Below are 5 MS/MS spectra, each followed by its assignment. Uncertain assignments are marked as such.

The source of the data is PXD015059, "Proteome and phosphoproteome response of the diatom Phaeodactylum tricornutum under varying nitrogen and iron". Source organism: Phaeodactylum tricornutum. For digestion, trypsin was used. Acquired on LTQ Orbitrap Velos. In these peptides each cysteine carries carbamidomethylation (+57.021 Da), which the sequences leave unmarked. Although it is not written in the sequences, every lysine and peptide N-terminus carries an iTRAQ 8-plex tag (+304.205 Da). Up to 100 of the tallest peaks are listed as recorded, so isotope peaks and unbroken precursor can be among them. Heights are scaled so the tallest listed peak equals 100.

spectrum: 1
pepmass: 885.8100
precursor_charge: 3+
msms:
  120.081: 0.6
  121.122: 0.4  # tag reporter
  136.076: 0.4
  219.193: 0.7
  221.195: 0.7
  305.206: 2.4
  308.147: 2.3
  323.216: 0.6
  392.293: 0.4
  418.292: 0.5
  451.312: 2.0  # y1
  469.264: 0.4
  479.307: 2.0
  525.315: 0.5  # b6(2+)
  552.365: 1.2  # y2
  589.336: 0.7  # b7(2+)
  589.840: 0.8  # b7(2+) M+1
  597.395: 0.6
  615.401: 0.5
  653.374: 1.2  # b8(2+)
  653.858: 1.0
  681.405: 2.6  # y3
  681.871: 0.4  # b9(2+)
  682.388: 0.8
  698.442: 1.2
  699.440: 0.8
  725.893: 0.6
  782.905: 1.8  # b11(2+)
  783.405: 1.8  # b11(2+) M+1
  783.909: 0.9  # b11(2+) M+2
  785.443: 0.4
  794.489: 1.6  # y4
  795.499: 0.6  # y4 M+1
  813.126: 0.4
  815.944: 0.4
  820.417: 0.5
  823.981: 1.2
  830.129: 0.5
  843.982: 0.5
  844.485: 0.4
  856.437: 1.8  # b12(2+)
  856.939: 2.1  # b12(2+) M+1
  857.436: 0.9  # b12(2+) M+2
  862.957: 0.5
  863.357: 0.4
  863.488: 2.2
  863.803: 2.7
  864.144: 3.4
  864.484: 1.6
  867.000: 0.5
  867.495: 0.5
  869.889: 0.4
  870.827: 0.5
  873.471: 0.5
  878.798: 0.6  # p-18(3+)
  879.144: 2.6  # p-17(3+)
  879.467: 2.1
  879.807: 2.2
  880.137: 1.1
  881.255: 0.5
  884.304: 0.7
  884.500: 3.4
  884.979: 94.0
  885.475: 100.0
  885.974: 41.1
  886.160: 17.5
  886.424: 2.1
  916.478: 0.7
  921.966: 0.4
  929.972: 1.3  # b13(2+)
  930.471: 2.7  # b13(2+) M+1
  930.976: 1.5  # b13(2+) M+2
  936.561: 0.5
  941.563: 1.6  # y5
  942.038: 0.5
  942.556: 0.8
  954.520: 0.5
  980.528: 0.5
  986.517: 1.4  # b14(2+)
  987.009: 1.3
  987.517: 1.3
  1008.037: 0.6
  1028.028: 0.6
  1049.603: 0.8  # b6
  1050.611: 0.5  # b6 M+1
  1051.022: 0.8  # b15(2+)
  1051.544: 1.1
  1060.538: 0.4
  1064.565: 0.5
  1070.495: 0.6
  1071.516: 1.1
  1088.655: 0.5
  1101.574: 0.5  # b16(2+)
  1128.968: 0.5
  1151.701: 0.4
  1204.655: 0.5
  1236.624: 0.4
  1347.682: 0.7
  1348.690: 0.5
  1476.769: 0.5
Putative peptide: FIHSFIQQGSDFFIETK picked at isotope +3 (near certain, 98%)

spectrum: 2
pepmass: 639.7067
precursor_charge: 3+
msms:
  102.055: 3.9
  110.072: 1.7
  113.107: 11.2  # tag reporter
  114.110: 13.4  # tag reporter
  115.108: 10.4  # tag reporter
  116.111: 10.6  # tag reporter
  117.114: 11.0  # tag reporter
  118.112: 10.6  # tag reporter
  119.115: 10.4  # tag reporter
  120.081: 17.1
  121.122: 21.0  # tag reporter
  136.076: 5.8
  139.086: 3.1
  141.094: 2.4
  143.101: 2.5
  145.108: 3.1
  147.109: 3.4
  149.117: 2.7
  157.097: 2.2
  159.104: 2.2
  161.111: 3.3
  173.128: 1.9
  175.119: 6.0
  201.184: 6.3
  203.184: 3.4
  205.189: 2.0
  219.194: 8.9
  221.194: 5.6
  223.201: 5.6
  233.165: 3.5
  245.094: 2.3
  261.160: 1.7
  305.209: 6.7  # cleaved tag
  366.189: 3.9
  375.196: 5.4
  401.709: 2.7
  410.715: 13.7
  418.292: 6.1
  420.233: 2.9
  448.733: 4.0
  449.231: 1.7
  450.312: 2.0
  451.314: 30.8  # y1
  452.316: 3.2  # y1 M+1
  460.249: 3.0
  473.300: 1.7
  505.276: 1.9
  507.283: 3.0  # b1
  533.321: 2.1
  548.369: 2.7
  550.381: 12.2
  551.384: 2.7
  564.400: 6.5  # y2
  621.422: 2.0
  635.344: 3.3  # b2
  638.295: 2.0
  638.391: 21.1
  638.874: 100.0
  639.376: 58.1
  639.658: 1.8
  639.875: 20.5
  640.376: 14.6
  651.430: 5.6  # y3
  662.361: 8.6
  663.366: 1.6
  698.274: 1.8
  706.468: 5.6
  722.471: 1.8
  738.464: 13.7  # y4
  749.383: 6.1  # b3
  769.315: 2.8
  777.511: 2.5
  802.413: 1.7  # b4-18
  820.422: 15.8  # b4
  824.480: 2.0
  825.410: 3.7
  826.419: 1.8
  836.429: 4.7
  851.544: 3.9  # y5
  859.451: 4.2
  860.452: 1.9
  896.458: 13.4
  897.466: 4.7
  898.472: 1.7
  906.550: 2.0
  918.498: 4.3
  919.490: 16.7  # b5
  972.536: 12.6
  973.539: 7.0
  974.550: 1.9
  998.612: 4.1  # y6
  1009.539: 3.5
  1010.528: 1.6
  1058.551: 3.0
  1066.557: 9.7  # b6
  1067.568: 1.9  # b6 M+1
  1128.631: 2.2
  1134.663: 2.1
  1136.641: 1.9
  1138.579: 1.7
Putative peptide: W[+15.9949]QNAVFLSSLK (very likely, 90%)

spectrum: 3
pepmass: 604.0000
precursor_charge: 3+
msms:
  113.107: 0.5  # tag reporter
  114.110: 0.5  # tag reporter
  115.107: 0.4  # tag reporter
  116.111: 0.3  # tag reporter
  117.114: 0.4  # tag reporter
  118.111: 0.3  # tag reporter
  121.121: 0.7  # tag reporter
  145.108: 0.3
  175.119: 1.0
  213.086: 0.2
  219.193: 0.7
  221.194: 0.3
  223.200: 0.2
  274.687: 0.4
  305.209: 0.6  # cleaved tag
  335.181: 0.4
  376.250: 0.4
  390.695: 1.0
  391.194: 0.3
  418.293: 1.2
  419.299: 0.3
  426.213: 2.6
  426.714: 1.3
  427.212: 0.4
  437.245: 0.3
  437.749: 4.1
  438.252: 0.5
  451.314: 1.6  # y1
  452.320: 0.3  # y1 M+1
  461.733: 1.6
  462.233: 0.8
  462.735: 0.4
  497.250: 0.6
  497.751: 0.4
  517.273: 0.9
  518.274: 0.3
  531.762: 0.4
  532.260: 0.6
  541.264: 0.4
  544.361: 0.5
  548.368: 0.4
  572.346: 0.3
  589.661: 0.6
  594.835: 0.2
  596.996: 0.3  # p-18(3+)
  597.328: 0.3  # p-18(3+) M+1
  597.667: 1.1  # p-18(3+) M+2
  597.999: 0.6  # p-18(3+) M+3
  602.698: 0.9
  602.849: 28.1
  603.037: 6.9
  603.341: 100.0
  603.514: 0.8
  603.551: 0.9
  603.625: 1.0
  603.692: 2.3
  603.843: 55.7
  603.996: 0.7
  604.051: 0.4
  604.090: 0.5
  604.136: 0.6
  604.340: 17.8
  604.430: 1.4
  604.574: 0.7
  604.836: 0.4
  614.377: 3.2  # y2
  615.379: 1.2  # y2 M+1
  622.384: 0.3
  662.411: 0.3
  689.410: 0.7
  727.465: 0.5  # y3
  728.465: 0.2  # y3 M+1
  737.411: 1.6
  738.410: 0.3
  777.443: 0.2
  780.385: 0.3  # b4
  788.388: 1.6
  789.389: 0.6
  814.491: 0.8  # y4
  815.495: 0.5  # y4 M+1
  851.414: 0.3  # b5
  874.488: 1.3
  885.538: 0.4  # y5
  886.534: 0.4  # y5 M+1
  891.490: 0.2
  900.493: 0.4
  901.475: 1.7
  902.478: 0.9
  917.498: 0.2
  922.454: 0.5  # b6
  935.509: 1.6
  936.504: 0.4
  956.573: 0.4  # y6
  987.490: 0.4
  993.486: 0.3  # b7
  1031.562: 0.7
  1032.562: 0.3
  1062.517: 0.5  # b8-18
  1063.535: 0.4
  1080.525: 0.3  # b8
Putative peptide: EAM[+15.9949]QAAASLYK picked at isotope +3 (near certain, 99%)

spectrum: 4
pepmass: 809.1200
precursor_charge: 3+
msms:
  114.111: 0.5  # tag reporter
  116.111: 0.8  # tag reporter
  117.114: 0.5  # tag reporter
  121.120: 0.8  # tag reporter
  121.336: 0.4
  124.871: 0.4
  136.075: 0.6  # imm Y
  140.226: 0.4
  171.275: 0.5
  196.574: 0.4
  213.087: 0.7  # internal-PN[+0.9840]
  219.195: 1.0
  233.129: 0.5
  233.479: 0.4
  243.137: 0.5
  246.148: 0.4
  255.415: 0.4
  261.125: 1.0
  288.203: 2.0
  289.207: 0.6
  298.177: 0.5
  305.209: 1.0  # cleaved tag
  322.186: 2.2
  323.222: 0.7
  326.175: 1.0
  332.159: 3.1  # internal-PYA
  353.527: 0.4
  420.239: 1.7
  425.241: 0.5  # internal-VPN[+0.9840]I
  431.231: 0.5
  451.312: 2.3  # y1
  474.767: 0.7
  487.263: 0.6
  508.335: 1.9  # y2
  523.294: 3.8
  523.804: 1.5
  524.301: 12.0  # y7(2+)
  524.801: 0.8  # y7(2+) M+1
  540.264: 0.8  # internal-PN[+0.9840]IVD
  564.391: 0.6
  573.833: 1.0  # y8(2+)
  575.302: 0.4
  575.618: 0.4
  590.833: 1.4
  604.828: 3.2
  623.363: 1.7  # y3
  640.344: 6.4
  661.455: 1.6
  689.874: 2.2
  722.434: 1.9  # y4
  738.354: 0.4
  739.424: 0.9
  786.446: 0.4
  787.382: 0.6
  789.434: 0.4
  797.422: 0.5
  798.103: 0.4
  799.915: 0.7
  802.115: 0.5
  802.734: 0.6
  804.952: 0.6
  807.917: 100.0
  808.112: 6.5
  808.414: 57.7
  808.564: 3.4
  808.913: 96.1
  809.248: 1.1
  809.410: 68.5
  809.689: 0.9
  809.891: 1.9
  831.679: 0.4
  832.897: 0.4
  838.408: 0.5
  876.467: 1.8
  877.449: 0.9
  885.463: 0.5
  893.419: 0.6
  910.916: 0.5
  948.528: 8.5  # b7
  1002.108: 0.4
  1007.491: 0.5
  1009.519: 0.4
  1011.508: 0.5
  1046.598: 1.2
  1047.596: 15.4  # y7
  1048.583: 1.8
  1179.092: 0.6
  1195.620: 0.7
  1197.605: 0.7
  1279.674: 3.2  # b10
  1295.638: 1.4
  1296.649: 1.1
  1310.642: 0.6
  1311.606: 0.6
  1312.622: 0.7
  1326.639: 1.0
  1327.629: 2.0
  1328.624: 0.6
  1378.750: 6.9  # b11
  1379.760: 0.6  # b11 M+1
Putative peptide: ALGTTAEPYAVPN[+0.9840]IVDGK (likely, 80%) or other (long shot, 20%)

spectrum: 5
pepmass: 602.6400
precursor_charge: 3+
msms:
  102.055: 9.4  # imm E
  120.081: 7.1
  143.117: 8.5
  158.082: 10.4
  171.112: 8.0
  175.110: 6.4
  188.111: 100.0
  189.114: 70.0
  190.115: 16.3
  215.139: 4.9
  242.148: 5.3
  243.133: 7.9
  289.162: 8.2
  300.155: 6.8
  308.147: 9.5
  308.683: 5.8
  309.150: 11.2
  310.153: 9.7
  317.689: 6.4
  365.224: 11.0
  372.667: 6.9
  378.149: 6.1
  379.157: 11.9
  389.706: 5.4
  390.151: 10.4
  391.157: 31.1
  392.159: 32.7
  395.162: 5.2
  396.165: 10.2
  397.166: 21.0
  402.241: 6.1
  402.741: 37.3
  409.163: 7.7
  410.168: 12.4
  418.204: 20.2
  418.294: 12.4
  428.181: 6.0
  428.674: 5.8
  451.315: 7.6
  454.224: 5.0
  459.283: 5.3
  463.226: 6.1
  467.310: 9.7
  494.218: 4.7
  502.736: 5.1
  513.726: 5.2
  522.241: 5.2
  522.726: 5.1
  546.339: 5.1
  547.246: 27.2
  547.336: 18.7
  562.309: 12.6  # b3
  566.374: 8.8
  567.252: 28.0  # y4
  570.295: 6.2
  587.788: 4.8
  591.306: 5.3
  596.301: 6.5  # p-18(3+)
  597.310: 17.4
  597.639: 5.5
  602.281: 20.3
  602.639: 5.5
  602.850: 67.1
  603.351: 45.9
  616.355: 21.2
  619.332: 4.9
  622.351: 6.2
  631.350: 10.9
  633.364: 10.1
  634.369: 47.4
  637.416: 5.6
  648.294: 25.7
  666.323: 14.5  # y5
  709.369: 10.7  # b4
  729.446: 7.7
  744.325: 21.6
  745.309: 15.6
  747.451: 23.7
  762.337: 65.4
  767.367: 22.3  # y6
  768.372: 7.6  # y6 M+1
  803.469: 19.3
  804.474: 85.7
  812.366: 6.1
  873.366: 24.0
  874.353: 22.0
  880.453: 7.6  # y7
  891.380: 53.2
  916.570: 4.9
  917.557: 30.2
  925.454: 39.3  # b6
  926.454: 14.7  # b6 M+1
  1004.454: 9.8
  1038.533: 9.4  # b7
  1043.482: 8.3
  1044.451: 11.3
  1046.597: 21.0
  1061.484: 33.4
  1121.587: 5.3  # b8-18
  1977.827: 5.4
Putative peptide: GAEFSELTVYNDR picked at isotope +1 (very likely, 90%)